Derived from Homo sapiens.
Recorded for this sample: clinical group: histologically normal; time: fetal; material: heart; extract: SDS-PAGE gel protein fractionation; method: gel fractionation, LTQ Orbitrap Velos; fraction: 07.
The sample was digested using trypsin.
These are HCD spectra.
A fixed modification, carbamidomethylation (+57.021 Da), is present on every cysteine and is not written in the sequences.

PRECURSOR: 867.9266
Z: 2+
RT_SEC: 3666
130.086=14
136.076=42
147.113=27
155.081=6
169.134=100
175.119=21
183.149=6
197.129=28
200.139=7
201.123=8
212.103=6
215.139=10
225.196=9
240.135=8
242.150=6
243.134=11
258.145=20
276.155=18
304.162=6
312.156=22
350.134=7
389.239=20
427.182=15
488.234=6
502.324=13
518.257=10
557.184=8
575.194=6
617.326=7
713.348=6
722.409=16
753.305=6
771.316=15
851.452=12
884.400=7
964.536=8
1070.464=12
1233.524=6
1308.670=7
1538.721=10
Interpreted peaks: 130.086: y1-NH3 | 136.076: imm. Y | 147.113: y1 | 169.134: a2 | 197.129: b2 | 215.139: internal-EI-CO | 243.134: internal-EI | 258.145: y2-H2O | 276.155: y2 | 312.156: b3 | 350.134: internal-EGY | 389.239: y3 | 427.182: b4 | 502.324: y4 | 617.326: y11-H2O 2+ | 722.409: y6 | 753.305: b8-H2O | 771.316: b8 | 851.452: y7 | 884.400: b9 | 964.536: y8 | 1070.464: b11 | 1233.524: b12 | 1308.670: y12 | 1538.721: y14
Best match: PVDDGGTEIEGYILEK, 99%
Modifications: none | Elemental formula: C76H119N17O29 | Calculated monoisotopic mass: 1733.8360 Da | Error: +1.5 ppm | Explained intensity: 79% | Organism: Homo sapiens | Measured neutral mass: 1733.839 Da | Stretches of unproven order: P1-V2, G5-E8